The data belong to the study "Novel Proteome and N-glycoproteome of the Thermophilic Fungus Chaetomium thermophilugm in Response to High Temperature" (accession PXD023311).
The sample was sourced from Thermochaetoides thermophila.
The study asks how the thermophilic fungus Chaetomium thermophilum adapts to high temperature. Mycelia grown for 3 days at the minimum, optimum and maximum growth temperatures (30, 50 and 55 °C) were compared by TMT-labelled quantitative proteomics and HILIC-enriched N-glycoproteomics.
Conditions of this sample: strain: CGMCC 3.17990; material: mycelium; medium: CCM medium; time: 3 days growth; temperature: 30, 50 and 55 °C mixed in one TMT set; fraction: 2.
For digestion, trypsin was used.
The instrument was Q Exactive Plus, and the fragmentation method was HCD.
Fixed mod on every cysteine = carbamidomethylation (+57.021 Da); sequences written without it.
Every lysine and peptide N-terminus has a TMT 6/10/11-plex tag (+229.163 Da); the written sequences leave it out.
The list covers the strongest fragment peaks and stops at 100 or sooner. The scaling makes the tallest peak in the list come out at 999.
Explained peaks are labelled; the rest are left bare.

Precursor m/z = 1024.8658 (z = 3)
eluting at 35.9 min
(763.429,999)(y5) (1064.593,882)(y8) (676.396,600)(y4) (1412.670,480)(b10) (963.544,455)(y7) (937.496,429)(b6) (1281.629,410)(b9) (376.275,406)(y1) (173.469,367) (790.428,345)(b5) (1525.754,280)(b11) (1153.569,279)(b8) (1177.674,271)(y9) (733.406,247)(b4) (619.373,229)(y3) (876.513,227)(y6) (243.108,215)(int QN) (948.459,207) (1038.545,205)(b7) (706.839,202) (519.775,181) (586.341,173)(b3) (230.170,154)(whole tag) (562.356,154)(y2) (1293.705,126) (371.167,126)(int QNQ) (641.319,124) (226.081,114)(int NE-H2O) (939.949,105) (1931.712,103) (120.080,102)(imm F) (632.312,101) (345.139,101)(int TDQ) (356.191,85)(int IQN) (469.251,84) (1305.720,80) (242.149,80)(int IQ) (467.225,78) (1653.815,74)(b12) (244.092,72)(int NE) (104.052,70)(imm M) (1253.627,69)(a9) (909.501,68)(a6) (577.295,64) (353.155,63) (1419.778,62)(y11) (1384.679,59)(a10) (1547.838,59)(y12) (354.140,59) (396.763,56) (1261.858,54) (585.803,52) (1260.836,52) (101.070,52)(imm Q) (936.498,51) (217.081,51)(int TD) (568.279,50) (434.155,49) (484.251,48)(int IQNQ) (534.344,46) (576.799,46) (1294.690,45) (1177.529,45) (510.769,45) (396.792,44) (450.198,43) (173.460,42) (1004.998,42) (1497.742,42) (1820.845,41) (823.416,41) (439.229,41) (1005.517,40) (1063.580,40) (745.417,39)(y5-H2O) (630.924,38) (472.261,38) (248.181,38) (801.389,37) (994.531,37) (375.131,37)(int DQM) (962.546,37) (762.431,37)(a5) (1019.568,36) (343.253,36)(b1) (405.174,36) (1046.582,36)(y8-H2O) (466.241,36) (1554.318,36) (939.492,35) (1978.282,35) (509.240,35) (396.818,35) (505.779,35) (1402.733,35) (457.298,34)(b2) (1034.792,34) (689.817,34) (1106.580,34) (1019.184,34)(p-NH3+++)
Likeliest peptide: LNEFGFTDQMIQNQITSLSGGWK, probability 0.99
Modified residues: only the fixed ones; Formula: C132[13C]8H216N32[15N]2O41S; Error: -1.2 ppm; Share of listed intensity explained: 71%; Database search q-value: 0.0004; Protein: Elongation factor 3 (CTHT_0030910, G0S468); Observed mass: 3071.576 Da; Residues whose order the peaks leave open: N13-Q14